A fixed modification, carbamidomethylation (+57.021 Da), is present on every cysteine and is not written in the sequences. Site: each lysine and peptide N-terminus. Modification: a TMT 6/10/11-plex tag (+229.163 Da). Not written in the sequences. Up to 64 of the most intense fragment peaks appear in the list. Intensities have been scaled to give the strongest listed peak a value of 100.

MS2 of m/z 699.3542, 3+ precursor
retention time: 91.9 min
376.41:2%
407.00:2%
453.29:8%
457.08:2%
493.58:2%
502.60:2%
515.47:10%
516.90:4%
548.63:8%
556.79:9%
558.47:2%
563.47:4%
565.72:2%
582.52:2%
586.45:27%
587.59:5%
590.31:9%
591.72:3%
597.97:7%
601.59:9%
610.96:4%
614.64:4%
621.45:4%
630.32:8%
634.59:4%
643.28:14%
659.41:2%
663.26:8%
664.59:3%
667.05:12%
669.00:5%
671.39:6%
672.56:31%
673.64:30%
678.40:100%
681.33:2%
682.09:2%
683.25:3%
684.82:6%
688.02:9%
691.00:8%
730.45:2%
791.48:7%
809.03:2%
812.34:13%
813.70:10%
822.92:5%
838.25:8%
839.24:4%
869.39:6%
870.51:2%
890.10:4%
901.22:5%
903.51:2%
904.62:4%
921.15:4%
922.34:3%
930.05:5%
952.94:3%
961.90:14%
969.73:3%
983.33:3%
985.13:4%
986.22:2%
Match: VADAILGNQM(+15.99)FTHYDR (0.99)
PTMs: oxidation on M10
Molecular formula: C89[13C]4H143N24[15N]O28S
Calculated mass: 2095.0360 Da
Mass error: +2.3 ppm
Cleavages seen: 8 of 15
Observed mass: 2095.041 Da
Labelled peaks:
m/z 453.29: y(3)
m/z 515.47: b(3)
m/z 586.45: b(4)
m/z 587.59: b(4) isotope
m/z 590.31: y(4)
m/z 630.32: b(10)++
m/z 812.34: b(6)
m/z 838.25: y(6)
m/z 839.24: y(6) isotope
m/z 869.39: b(7)
m/z 870.51: b(7) isotope
m/z 961.90: b(15)++

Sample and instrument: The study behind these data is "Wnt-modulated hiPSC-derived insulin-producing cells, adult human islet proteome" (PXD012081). Species of origin: Homo sapiens. Conditions of this sample: run type: fraction series; material: hiPSC-derived pancreatic endocrine cells and adult pancreatic islets (mixed in TMT pool); extract: basic pH reversed-phase peptide fraction. The peptides come from proteins digested with trypsin. Instrument: Orbitrap Fusion; fragmentation: CID. Fragments were measured at unit resolution, so match them within 0.5 m/z.